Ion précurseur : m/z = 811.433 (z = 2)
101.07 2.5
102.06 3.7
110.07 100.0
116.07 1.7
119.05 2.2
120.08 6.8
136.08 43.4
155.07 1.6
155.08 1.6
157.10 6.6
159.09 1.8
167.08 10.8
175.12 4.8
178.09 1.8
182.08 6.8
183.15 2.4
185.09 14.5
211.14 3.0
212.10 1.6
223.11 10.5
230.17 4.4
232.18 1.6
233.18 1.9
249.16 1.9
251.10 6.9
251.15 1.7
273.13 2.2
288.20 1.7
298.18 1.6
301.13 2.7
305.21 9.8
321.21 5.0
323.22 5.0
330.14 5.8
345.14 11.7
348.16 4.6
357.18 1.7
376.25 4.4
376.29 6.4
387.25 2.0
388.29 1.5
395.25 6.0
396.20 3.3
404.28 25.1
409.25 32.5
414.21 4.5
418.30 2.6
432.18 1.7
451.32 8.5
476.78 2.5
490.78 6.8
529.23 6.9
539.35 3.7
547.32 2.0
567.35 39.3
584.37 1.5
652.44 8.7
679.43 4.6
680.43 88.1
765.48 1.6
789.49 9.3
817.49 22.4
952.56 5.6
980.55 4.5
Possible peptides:
1) (+304.21)-VYLHYLPSYY, probability 0.99
Mods: a TMTpro tag on the N-terminus | Chemical formula: C75[13C]7H113N13[15N]2O19 | Theoretical neutral mass: 1620.8513 Da | Matched intensity: 79% | Bond coverage: 9 of 9 | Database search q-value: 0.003 | Taxon: Homo sapiens | Precursor neutral mass: 1620.851 Da
Matched peaks: 110.07: imm. H, 680.43: b3, 136.08: imm. Y, 567.35: b2, 404.28: b1, 817.49: b4, 185.09: internal PS, 345.14: y2, 167.08: internal PS-H2O, 223.11: internal SY-CO, 305.21: whole tag, 789.49: a4, 652.44: a3, 529.23: y4, 251.10: internal SY, 182.08: y1, 490.78: b5^2, 157.10: internal PS-CO, 376.29: a1, 330.14: internal PSY-H2O, 952.56: a5, 348.16: internal PSY, 980.55: b5, 414.21: internal YLH, 539.35: a2, 211.14: internal LP, 301.13: internal HY, 183.15: internal LP-CO, 273.13: internal HY-CO, 547.32: b6^2, 432.18: y3, 251.15: internal LH, 298.18: internal LPS

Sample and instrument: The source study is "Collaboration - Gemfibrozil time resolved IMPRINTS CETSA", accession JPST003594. The sample comes from Homo sapiens. Sample details: strain: PC3; fraction: 18. Peptides were generated by digestion with trypsin. Instrument: Q Exactive; fragmentation: HCD.